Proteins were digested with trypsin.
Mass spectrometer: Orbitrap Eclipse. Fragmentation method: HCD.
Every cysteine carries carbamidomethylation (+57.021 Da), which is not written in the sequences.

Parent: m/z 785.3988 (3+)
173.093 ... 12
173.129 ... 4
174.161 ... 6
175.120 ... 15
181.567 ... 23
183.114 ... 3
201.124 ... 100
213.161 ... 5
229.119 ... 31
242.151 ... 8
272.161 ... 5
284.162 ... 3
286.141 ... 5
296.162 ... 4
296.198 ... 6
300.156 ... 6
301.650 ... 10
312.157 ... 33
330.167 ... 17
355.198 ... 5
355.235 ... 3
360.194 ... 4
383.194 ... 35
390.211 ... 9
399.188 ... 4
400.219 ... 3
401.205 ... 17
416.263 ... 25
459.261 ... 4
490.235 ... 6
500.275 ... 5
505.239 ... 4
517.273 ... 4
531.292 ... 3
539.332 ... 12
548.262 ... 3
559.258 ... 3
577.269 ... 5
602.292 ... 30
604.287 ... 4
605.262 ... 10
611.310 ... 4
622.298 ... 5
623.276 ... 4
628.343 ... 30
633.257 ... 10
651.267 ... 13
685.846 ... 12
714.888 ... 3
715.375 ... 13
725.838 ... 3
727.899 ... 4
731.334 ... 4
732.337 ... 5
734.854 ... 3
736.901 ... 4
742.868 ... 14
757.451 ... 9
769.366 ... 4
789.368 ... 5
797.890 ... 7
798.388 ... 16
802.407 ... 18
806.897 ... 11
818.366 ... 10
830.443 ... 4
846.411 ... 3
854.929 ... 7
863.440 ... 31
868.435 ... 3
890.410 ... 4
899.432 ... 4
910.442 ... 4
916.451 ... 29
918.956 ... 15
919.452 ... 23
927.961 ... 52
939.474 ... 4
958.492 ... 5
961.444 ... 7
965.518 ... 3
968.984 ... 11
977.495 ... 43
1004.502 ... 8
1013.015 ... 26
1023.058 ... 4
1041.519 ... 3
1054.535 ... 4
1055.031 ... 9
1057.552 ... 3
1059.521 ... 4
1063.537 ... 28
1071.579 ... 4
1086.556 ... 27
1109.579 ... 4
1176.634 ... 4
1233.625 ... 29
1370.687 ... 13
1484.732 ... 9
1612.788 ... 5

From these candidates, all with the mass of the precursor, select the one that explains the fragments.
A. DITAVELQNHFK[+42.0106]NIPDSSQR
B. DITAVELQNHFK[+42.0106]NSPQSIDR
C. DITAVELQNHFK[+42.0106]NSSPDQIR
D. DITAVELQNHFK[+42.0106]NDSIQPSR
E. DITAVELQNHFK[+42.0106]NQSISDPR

Select C (DITAVELQNHFK[+42.0106]NSSPDQIR).

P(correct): 99%
Fragment matches:
ion	m/z
int. TA	173.093
y1	175.120
a2	201.124
b2	229.119
int. LQ	242.151
int. TAV	272.161
int. AVE	300.156
b3-18	312.157
b3	330.167
b4-18	383.194
b4	401.205
y3	416.263
b5	500.275
y4	531.292
b6-18	611.310
y5	628.343
y11^2	685.846
y6	715.375
y12^2	742.868
y13-18^2	797.890
y13-17^2	798.388
y7	802.407
y13^2	806.897
b15-18^2	854.929
y14^2	863.440
y8-17	899.432
y8	916.451
y15-18^2	918.956
y15-17^2	919.452
y15^2	927.961
b17-17^2	961.444
y16-17^2	968.984
y16^2	977.495
y17-17^2	1004.502
y17^2	1013.015
y18-18^2	1054.535
y18-17^2	1055.031
y18^2	1063.537
y9	1086.556
y10	1233.625
y11	1370.687
y12	1484.732
y13	1612.788